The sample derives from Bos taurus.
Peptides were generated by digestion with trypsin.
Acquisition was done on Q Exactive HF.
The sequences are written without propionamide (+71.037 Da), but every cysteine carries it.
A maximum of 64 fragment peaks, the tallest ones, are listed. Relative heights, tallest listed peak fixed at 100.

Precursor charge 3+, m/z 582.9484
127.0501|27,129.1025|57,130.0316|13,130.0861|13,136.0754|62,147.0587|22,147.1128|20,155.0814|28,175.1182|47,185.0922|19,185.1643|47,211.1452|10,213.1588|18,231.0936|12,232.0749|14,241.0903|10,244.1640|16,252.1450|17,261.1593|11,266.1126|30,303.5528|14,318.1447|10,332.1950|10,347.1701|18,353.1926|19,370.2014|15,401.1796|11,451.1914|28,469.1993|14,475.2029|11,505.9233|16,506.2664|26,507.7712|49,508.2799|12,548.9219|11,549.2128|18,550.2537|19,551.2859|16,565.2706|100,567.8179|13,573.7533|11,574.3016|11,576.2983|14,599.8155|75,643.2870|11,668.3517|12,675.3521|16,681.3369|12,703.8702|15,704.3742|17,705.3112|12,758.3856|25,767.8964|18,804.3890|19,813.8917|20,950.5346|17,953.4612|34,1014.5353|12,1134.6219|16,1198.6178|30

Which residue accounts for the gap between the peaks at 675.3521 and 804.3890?
Here the gap is 129.0369, a match for glutamate (E) with its residue mass of 129.0426.

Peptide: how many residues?
16 residues in total.

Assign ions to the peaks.
175.1182 = y1 +R; 675.3521 = y6; 804.3890 = y7 +E; 1014.5353 = y9 +PL; 507.7712 = y9 2+; 551.2859 = y10 2+ +S; 1198.6178 = y11 +P; 599.8155 = y11 2+; 681.3369 = y12 2+ +Y; 758.3856 = y14 2+ +PG; 505.9233 = y14 3+; 232.0749 = b2 +CG; 549.2128 = b5 +PGY; 950.5346 = y9-CH4SO; 1134.6219 = y11-CH4SO; 567.8179 = y11-CH4SO 2+; 147.0587 = a1; 318.1447 = int PGY; 347.1701 = int AM[Oxidation]K; 136.0754 = Y immonium

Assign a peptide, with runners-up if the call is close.
CGPGYPSPLEAM[Oxidation]KGPR
Chance of being right: 99%